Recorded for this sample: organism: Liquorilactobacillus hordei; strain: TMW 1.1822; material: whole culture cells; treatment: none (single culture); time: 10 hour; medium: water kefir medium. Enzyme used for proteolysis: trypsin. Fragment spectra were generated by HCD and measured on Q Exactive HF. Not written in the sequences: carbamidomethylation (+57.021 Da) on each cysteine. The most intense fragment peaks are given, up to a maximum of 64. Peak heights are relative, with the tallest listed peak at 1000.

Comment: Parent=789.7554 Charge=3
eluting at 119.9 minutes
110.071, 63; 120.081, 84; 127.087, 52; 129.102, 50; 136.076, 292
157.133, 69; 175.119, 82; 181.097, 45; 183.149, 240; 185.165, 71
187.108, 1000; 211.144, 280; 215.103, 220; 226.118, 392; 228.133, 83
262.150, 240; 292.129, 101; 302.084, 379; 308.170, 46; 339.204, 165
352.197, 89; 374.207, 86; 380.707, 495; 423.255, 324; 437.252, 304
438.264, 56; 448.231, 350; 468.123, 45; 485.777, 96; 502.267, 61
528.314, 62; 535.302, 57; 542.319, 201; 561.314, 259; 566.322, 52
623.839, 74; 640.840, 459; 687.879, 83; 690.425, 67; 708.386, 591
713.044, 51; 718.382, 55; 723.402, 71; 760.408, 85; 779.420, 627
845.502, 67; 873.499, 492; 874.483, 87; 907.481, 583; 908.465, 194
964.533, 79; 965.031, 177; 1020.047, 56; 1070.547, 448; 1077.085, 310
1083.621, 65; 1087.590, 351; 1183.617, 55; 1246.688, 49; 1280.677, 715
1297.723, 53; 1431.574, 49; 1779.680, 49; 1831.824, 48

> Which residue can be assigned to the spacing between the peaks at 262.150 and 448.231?
Observed difference: 186.081. Matching residue: tryptophan (W). Residue mass: 186.079.

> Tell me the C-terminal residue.
R, arginine.

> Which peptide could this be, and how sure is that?
DVPQLVQHGLPLYQAFLWSR
Estimated probability: 0.99

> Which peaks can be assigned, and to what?
110.071 → immonium H
120.081 → immonium F
136.076 → immonium Y
175.119 → y1
183.149 → int LP-CO
187.108 → a2
211.144 → int LP
215.103 → b2
226.118 → int PQ
228.133 → int VQ
262.150 → y2
292.129 → int YQ
308.170 → int HGL
339.204 → int PQL
374.207 → int PLY
448.231 → y3
502.267 → int PLYQ
561.314 → y4
640.840 → y10(2+)
708.386 → y5
779.420 → y6
907.481 → y7
964.533 → y16(2+)
965.031 → y16(2+) isotope
1020.047 → y17-NH3(2+)
1070.547 → y8
1077.085 → y18(2+)
1087.590 → b10
1183.617 → y9
1280.677 → y10
1297.723 → b12